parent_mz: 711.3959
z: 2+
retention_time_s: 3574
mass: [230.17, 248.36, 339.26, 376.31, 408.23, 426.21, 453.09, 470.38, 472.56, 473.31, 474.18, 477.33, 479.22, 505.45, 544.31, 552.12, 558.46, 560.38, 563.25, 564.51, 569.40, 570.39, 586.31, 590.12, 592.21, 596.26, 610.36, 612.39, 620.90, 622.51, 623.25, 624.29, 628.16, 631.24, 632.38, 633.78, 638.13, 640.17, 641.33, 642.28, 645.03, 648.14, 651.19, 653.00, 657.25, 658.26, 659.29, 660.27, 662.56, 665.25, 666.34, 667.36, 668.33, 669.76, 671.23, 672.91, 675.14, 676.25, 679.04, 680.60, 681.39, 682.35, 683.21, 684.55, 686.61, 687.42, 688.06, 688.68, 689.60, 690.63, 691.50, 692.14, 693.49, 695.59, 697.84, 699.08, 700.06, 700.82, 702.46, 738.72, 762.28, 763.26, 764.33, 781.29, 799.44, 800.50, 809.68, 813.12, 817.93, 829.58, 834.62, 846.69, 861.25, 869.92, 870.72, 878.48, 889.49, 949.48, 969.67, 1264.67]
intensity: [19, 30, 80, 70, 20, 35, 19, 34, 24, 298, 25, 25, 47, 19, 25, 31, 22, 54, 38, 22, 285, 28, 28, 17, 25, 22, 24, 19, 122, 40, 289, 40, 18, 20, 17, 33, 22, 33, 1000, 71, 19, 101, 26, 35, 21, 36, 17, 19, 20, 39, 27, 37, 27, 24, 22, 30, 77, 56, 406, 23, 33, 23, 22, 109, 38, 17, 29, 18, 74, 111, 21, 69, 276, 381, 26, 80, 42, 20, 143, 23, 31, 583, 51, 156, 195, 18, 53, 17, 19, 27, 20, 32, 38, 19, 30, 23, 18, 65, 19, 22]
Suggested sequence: (+42.01)-PEPSK(+42.01)SAPAPK(+229.16) (confidence 99%)
Molecular formula: C61[13C]4H105N14[15N]O20; Error: +0.5 ppm; Intensity explained: 42%; Backbone bonds with an ion: 5 of 10; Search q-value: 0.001; Order not fixed by the main ion series: P1-K5, S6-A7
Peak annotations:
641.33	y4
763.26	b7-H2O
473.31	y2
623.25	b5
799.44	y6
781.29	b7
702.46	precursor-H2O^2
642.28	y4 13C
376.31	y1
949.48	b9
474.18	y2 13C
544.31	y3
878.48	b8
1264.67	y10-H2O
800.50	y6 13C

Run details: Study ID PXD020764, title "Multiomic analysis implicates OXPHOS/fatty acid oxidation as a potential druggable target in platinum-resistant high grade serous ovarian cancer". Taxonomy: Homo sapiens. Sample details: material: cells; health: high grade serous ovarian cancer; extract: acetyl-lysine peptide enrichment (acetylome); multiplexed conditions: cell line pairs (platinum-sensitive and resistant), carboplatin 8 h, 24 h or vehicle, plus bridge channel. Protease for the digest: trypsin. MS/MS on Orbitrap Fusion, fragmentation by CID. Fragment m/z values are accurate only to about 0.5.